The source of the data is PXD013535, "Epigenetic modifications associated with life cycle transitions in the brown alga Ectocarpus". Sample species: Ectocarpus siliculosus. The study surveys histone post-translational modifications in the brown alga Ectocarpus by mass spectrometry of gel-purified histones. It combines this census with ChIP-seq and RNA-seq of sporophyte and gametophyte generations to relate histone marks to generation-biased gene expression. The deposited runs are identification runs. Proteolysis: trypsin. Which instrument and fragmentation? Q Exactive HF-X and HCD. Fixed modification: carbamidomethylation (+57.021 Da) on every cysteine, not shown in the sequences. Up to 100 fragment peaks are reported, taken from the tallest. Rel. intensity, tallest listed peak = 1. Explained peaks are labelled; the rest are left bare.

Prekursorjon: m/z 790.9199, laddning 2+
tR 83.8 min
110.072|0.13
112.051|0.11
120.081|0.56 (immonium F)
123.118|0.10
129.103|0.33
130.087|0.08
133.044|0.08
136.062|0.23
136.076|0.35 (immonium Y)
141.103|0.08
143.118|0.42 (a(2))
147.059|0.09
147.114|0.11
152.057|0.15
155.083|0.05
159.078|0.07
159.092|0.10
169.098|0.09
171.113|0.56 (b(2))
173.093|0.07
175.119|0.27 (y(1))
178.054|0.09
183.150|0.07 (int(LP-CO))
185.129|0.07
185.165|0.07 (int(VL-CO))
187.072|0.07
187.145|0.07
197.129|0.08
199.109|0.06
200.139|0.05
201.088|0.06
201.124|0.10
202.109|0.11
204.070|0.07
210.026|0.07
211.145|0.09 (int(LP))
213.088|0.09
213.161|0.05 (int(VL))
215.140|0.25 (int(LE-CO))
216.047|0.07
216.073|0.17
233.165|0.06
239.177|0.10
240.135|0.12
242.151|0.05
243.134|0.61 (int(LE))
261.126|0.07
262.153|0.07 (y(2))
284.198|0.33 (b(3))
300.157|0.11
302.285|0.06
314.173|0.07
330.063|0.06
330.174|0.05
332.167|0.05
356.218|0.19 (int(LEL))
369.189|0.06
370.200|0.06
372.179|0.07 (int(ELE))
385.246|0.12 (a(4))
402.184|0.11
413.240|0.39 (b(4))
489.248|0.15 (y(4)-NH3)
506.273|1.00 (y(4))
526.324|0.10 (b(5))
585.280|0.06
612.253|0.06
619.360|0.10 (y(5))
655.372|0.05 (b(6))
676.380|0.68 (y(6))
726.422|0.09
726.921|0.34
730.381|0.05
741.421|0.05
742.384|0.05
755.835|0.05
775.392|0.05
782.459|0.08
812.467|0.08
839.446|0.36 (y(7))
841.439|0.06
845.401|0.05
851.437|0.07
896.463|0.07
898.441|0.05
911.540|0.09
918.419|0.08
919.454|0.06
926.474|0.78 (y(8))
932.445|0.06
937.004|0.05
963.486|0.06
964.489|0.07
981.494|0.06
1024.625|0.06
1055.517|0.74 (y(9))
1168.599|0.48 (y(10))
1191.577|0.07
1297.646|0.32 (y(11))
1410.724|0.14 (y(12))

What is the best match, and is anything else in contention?
AVLELESYGLPFSR - 0.99

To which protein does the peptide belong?
succinate dehydrogenase (SDH1, D8LSF2), residues 119 to 132.

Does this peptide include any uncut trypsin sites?
No site was missed.